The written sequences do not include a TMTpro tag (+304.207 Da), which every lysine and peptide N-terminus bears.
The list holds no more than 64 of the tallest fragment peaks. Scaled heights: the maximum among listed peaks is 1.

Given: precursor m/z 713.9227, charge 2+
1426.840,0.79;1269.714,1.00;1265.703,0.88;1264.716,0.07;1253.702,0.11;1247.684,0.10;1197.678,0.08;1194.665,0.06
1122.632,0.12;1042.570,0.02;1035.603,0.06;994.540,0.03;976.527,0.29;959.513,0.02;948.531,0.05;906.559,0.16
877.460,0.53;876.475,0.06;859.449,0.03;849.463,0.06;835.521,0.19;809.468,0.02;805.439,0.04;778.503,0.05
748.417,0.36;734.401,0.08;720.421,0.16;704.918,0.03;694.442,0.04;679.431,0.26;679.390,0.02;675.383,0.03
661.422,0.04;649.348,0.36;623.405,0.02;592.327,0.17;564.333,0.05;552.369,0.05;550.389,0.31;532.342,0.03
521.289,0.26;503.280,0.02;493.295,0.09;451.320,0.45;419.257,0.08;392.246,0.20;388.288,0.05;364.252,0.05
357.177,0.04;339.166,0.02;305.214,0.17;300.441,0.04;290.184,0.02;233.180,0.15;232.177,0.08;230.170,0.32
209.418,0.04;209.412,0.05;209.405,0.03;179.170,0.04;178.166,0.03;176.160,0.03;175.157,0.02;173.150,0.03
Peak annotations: intact tag 305.214 | int. EAGV 357.177 | a1 364.252 | b1 392.246 | y1 451.320 | a2 493.295 | b2-H2O 503.280 | b2 521.289 | y2 550.389 | a3 564.333 | b3 592.327 | b4 649.348 | y3-H2O 661.422 | y3 679.431 | prec-H2O²⁺ 704.918 | a5 720.421 | b5 748.417 | y4 778.503 | y5 835.521 | a6 849.463 | b6-H2O 859.449 | b6 877.460 | y6 906.559 | a7 948.531 | b7 976.527 | y7 1035.603 | prec 1426.840
Proposed sequence: SEAGVEVK
Assignment confidence: 99%
Close rivals: none found
Modifications: only the fixed ones; Chemical formula: C50[13C]14H109N11[15N]4O20; Intensity explained: 57%; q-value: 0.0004; Species: Homo sapiens; Order not shown by the fragments: none

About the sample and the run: The sample originates from Homo sapiens. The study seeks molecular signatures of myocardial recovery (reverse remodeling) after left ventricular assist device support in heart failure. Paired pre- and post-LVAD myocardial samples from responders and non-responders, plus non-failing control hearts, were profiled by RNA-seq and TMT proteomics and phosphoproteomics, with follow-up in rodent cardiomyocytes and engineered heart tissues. Enzyme: trypsin. Spectrometer: Q Exactive HF-X. Note that fragments of known charge are reported as if singly charged.